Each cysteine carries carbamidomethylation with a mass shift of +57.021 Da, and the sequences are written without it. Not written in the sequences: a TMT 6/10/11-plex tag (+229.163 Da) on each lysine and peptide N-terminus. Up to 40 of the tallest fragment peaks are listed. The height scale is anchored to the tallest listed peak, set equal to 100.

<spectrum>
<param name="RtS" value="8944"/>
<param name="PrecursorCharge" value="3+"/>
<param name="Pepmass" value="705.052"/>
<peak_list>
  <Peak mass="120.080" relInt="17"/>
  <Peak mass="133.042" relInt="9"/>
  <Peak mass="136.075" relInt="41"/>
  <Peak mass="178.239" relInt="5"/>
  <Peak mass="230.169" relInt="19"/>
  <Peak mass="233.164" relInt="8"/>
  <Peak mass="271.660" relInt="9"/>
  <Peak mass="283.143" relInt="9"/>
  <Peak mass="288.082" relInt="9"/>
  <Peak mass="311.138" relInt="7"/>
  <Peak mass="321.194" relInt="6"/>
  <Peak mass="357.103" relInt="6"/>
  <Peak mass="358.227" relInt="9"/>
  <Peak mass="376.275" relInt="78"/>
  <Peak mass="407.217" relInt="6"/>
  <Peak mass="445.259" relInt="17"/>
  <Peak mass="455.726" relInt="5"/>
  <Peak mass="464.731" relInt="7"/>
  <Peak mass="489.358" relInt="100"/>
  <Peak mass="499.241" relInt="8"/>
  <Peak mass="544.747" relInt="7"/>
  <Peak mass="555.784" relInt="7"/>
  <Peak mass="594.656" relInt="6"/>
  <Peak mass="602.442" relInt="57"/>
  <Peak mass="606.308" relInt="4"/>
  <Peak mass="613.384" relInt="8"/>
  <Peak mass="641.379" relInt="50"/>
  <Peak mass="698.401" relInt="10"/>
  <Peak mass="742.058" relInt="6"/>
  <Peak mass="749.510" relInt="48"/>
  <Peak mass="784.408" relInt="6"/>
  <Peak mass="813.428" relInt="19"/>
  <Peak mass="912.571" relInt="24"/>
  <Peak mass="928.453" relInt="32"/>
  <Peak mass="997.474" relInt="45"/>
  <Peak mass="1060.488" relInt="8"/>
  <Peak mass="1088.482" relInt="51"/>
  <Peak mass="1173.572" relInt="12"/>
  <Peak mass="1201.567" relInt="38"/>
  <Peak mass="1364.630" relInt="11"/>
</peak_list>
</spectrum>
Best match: QSPVGDDCLYFLLK (0.99)
PTMs: only the fixed ones; Intensity explained: 83%; Bond coverage: 12 of 13; Protein: Nicotinamide N-methyltransferase (NNMT, A0ABI7ZDY4); Observed mass: 2112.134 Da; Specificity: one end was not made by the enzyme; Order taken from the database: P3-V4
Marked peaks: 120.08 [F immonium], 133.04 [C(cam) immonium], 136.08 [Y immonium], 230.17 [intact tag], 283.14 [int. YF-CO], 288.08 [int. GDD], 311.14 [int. YF], 358.23 [b1], 376.28 [y1], 445.26 [b2], 489.36 [y2], 602.44 [y3], 613.38 [a4], 641.38 [b4], 698.40 [b5], 749.51 [y4], 813.43 [b6], 912.57 [y5], 928.45 [b7], 1060.49 [a8], 1088.48 [b8], 1173.57 [a9], 1201.57 [b9], 1364.63 [b10]

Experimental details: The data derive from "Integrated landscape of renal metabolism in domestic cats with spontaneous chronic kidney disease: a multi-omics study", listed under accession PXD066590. This one is from Felis catus. Sample conditions: material: kidney cortex. Proteins were subjected to digestion with trypsin. Acquired on Orbitrap Fusion Lumos.